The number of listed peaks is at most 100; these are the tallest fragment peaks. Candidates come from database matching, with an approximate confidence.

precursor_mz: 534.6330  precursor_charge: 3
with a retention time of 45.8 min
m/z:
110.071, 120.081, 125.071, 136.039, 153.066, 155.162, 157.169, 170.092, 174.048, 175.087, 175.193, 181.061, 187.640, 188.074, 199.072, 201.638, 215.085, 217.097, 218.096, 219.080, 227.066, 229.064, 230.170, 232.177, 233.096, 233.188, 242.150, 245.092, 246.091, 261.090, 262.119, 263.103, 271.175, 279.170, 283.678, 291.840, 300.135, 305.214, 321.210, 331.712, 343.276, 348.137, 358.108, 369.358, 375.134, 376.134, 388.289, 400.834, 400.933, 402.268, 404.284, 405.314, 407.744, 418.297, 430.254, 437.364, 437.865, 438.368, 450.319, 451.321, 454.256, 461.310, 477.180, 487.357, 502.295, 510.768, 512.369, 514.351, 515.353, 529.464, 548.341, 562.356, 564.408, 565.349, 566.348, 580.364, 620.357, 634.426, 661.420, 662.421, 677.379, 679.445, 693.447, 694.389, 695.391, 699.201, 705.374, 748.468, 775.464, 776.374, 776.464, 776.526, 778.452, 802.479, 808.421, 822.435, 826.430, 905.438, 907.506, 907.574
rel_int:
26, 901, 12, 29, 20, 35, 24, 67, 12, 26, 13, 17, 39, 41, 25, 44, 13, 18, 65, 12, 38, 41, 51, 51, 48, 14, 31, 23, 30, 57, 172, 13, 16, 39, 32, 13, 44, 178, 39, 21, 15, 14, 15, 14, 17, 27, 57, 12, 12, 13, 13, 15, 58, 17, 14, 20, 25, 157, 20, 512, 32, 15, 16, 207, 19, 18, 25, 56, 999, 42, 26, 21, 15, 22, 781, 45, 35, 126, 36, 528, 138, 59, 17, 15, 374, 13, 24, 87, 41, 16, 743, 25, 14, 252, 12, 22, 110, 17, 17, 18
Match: (+304.21)-PLFNMEDK(+304.21)
Conf.: confident, 99%
Runners-up: nothing close
Elemental formula: C60[13C]14H118N12[15N]4O20S
Monoisotopic mass: 1600.8780 Da
Precursor mass error: -0.5 ppm
Explained intensity: 73%
Bonds covered: 7 of 7
Protein: Bleomycin hydrolase (Blmh, Q8R016)
Order not fixed by the main ion series: none
Fragment annotation: 120.081 imm. F, 218.096 internal-NM-CO, 233.096 internal-ME-CO, 246.091 internal-NM, 261.090 internal-ME, 262.119 internal-FN, 283.678 y2++, 305.214 whole tag, 375.134 internal-NME, 402.268 b1, 451.321 y1, 487.357 a2, 515.353 b2, 548.341 y2-H2O, 566.348 y2, 634.426 a3, 662.421 b3, 677.379 y3-H2O, 695.391 y3, 748.468 a4, 776.464 b4, 808.421 y4-H2O, 826.430 y4, 907.506 b5

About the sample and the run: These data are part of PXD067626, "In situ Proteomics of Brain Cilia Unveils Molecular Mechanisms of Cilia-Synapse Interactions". Origin (species): Mus musculus. Streptavidin bead enrichment of biotinylated proteins, on-bead trypsin digestion, TMTpro labelling, pooling, high-pH reversed-phase fractionation (6 or 12 fractions); nanoLC on Accucore C18 with FAIMS on Orbitrap Exploris 480 or Ascend, HCD MS2. Proteolysis: trypsin. Fragmentation = HCD.